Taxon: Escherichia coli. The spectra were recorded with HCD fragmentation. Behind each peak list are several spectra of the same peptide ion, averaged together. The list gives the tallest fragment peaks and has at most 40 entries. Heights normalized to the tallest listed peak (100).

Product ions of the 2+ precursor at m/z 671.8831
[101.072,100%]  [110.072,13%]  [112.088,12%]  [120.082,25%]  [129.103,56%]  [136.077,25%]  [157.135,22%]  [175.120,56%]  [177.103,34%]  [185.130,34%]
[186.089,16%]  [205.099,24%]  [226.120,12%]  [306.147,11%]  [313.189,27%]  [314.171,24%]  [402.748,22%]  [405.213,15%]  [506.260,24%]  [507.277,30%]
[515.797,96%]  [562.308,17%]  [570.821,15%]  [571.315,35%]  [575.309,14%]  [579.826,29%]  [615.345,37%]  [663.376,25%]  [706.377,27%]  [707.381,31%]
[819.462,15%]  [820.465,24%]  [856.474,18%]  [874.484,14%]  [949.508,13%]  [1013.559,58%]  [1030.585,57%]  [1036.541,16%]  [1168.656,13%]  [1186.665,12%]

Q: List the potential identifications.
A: IAQPELVNFRR
P(correct): 99%

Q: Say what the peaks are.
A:
175.120	y1 +R
402.748	y6++
1030.585	y8 +PE
515.797	y8++
579.826	y9++ +Q
615.345	y10++ +A
185.130	b2 +IA
313.189	b3 +Q
1168.656	b10
575.309	y4-NH3
1013.559	y8-NH3
570.821	y9-H2O++
571.315	y9-NH3++
157.135	a2
663.376	p-NH3++
226.120	internal QP
101.072	imm(Q)
112.088	imm(R-NH3)
120.082	imm(F)

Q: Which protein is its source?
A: Multifunctional Ser/Thr-tRNA deacylase ProXp-y (proXp-y, P64483), residues 155 to 165.

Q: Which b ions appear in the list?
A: b2, b3 and b10.